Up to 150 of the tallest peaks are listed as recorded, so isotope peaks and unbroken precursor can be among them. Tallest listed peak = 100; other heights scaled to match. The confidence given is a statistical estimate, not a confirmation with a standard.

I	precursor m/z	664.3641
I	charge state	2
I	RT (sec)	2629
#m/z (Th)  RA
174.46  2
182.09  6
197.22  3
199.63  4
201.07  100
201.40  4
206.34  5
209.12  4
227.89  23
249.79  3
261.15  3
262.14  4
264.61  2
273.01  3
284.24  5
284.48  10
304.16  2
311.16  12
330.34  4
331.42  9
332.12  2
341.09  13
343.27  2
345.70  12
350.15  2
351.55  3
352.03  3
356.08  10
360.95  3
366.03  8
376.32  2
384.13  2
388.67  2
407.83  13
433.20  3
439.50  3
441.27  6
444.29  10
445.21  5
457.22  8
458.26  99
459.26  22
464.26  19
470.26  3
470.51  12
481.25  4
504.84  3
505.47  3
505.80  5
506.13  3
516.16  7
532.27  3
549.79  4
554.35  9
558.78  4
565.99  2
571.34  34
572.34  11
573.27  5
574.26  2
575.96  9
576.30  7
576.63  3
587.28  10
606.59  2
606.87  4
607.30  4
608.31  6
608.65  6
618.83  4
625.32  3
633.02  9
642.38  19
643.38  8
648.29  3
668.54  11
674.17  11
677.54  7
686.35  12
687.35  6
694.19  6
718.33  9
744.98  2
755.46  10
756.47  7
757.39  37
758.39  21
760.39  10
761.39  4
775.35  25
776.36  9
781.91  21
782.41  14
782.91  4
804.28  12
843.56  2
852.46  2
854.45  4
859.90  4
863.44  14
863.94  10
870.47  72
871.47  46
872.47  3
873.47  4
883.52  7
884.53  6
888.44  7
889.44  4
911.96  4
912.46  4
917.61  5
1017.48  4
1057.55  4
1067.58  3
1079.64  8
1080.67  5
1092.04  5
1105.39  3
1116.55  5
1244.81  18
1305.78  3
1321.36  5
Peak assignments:
m/z 433.20: y3
m/z 441.27: b4
m/z 532.27: y4
m/z 554.35: b5
Candidate: VIVEIGGQVEQ(deam)R, tentative

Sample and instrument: The biological material was derived from Bombyx mori. Protein digestion was performed with trypsin. Which instrument? LTQ Orbitrap.